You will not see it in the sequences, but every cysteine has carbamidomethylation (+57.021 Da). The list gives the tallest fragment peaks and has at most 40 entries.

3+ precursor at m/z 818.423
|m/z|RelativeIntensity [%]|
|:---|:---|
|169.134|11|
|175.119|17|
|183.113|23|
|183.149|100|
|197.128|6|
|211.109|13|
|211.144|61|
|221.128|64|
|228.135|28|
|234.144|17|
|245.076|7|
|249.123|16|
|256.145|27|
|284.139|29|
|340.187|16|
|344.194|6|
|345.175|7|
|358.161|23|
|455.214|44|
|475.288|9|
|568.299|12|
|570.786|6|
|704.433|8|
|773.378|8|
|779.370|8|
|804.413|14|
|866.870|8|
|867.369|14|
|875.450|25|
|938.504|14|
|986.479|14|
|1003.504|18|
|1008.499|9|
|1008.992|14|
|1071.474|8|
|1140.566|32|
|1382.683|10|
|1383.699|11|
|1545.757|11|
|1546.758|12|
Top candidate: LNPIEDILYEIHQAAEELQSK [almost certain]
Modified residues: none
Backbone bonds with an ion: 10 of 20
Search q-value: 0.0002
Order taken from the database: L1-N2, P3-I4, E5-L8, E10-I11, A15-E17, L18-Q19, S20-K21
Peak assignments:
455.214 int PIED
1140.566 y10
228.135 b2
875.450 y8
358.161 int IED
1003.504 y9
234.144 y2
340.187 int PIE
986.479 y9-NH3
804.413 y7
1008.992 y17++ M+1
211.109 b2-NH3
568.299 int PIEDI
1546.758 y13 M+1
1545.757 y13
1382.683 y12
1008.499 y17++
475.288 y4
773.378 y13++
345.175 y3-NH3
344.194 y3-H2O
570.786 y10++

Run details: Sample organism: Arabidopsis thaliana. Sample details: strain: Col-0; material: roots; treatment: naphthyl acetic acid; dose: 5 µM; time: 3 days after treatment (17 days growth); medium: 0.3x Murashige and Skoog, 1% sucrose, liquid; extract: anti-GFP co-immunoprecipitation of crosslinked microsomes. The protein sample was treated with trypsin for digestion. What were the spectra measured on? Q Exactive.